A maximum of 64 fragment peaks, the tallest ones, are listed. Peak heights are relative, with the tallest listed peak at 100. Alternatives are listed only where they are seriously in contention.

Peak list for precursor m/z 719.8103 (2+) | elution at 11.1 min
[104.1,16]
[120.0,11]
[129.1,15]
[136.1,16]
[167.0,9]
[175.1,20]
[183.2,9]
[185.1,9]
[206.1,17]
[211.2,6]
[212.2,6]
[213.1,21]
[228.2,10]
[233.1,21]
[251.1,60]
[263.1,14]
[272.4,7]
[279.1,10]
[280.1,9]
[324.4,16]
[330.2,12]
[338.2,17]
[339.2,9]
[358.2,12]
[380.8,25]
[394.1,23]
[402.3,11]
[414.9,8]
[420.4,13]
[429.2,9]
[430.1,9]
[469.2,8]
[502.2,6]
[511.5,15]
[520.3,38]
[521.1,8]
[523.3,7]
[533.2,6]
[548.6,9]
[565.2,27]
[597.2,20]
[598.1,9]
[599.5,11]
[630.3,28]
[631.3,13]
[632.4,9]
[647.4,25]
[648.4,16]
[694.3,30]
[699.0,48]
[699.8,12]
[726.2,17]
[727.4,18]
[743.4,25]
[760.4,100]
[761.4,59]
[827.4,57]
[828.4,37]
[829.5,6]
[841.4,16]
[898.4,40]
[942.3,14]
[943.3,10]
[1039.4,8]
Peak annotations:
y1 +R	175.1
y3 +QV	402.3
y4 +Y	565.2
y5 +E	694.3
y6 +F	841.4
y7 +G	898.4
b2 +MF	279.1
b3 +D	394.1
a2	251.1
Imm-F	120.0
Imm-Y	136.1
Proposed sequence: MFDM[+15.9949]GFEYQVR
How sure: almost certain
Mods: oxidation on M4
Theoretical neutral mass: 1437.6057 Da
Error: +0.2 ppm
Explained intensity: 22%
Bond coverage: 8 of 10
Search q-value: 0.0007

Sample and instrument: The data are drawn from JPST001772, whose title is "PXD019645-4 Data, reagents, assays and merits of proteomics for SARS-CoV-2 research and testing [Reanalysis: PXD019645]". Digestion protease: trypsin. What were the spectra measured on? Orbitrap Fusion Lumos. MS2 resolution: low (0.5 m/z tolerance).